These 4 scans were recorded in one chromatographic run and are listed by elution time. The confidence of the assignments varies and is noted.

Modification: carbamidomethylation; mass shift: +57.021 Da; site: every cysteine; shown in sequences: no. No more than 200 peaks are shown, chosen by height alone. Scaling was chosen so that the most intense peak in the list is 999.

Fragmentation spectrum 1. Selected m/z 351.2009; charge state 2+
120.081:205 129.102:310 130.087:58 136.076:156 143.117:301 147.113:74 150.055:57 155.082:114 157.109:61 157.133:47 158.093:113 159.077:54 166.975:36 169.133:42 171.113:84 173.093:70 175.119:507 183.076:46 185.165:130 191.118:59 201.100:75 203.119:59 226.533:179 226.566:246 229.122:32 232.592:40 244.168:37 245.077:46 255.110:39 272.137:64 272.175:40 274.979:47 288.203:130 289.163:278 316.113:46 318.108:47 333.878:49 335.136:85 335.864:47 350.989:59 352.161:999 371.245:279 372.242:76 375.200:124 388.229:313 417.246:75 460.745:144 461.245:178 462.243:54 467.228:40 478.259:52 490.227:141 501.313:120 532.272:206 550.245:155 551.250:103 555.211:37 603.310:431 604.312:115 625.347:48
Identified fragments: none
Call: unknown

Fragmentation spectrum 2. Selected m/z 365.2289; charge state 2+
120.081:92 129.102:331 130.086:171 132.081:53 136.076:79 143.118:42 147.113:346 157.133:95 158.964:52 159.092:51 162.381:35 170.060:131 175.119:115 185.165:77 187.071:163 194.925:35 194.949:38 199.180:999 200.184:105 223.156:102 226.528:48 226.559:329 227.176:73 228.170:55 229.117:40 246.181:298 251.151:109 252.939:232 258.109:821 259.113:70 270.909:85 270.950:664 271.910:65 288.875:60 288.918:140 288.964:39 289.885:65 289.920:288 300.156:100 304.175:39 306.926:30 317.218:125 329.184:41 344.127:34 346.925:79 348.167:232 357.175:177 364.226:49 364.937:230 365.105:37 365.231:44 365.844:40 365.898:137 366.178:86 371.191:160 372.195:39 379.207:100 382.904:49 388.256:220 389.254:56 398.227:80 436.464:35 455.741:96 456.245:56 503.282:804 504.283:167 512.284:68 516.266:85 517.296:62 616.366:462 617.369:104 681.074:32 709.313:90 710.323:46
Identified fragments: y1 +K = 147.113 | y2 +V = 246.181 | y3 +A = 317.218 | y4 +A = 388.256 | y5 +D = 503.282 | y6 +I = 616.366 | b2 +LI = 227.176 | y1-H2O = 129.102 | y1-NH3 = 130.086 | y2-H2O = 228.170 | a2 = 199.180 | p^2 = 365.231 | internal DAA = 258.109 | internal IDA = 300.156 | internal DAAV = 357.175 | internal IDAA = 371.191 | a2+i = 200.184 | internal DAA+i = 259.113 | internal IDAA+i = 372.195 | y5+i = 504.283 | y6+i = 617.369
Call: LIDAAVK
How sure: 0.95
Competing matches: none close
Precursor error: +0.0 ppm
Backbone bonds with an ion: 6 of 6
Order taken from the database: none

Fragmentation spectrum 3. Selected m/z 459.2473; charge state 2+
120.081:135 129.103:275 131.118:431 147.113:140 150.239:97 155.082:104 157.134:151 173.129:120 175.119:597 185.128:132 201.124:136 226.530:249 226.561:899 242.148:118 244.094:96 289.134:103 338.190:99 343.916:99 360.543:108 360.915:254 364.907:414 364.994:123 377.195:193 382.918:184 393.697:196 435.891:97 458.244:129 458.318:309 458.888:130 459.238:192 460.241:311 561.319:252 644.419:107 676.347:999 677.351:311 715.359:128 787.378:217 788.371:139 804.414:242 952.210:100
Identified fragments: y1 +R = 175.119 | y3 +AM = 377.195 | y5 +AI = 561.319 | y6 +D = 676.347 | y7 +Q = 804.414 | b2 +LQ = 242.148 | y2-NH3 = 289.134 | y7-NH3 = 787.378 | y7-H2O^2 = 393.697 | y6+i = 677.351
Call: LQDAIAMR
How sure: 0.90
Competing matches: none close
Precursor error: +0.0 ppm
Backbone bonds with an ion: 5 of 7
Order taken from the database: A4-I5, A6-M7

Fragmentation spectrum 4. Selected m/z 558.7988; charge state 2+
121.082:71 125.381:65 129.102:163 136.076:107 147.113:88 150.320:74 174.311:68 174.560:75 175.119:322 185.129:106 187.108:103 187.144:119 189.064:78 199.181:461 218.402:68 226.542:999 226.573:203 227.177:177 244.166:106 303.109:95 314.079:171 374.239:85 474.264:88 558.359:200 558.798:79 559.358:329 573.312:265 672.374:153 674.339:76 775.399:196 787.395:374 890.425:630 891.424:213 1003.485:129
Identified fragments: y1 +R = 175.119 | y4 +AID = 474.264 | y6 +AE = 674.339 | y7 +T = 775.399 | y8 +D = 890.425 | b2 +II = 227.177 | a2 = 199.181 | p^2 = 558.798 | y8+i = 891.424
Call: IIDTAEAIDR
How sure: 0.95
Competing matches: none close
Precursor error: +0.7 ppm
Backbone bonds with an ion: 5 of 9
Order taken from the database: A5-E6, A7-D9

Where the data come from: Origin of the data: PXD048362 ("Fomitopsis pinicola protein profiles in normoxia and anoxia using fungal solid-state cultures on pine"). Sample from Fomitopsis pinicola. The sample was digested using trypsin. The mass spectrometer used for acquisition was Orbitrap Exploris 480.